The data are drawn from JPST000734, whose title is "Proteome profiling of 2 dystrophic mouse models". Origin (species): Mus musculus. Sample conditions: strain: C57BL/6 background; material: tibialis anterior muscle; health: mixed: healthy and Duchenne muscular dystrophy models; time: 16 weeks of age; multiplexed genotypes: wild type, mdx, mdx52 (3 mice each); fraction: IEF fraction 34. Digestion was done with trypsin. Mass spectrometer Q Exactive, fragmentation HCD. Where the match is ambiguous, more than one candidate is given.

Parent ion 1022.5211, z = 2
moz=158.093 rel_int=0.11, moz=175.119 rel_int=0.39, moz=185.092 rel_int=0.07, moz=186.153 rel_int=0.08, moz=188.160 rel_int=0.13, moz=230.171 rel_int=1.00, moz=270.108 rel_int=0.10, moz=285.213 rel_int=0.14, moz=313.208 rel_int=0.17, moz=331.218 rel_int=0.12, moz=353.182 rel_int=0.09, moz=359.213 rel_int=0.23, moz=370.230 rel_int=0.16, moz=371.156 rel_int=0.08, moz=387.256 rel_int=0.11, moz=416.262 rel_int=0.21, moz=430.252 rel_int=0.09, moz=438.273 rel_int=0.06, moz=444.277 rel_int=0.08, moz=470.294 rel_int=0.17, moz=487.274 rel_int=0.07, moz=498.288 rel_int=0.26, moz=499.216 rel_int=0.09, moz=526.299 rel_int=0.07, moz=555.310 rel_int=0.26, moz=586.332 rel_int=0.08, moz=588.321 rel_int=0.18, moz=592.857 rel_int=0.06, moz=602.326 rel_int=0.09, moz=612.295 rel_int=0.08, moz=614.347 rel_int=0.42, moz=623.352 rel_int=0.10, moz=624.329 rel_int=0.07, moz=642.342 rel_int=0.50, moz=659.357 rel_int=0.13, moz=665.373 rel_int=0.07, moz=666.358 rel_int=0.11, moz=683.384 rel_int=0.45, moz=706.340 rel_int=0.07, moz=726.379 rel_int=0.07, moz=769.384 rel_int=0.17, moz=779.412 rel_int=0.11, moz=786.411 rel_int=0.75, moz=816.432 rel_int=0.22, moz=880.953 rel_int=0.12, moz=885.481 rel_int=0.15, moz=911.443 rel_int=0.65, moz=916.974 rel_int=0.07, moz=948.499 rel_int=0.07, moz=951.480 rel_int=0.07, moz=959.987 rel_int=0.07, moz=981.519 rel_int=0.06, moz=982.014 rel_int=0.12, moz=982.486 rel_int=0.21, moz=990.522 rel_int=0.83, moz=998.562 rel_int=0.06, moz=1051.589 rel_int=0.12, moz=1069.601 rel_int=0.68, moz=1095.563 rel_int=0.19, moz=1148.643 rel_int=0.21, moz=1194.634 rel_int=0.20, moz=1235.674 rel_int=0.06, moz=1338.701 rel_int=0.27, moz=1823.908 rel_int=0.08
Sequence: (tmt)-M(ox)GQGSPGDALVPSGEQLR
P(correct): 90%
PTMs: a TMT 6/10/11-plex tag on the N-terminus and oxidation on M1
Molecular formula: C82[13C]4H143N24[15N]O30S
Share of listed intensity explained: 63%
Neutral mass: 2043.028 Da
Residues whose order the peaks leave open: M1-S5, P6-D8, P12-S13, G14-E15, Q16-L17
Fragment matches:
230.171 → intact tag
990.522 → parent-CH4SO++
786.411 → y7
1069.601 → y10
911.443 → b8-CH4SO
642.342 → b5-CH4SO
175.119 → y1
1338.701 → y13
498.288 → b3-CH4SO
555.310 → b4-CH4SO
416.262 → y3
982.486 → b9-CH4SO
1194.634 → b11-CH4SO
1095.563 → b10-CH4SO
769.384 → y7-NH3
370.230 → b2-CH4SO
885.481 → y8
1051.589 → y10-H2O
158.093 → y1-NH3
270.108 → int. PGD
602.326 → y5
499.216 → int. PSGEQ
612.295 → int. PSGEQL
371.156 → int. PSGE
526.299 → y10-H2O++
706.340 → b5
998.562 → y9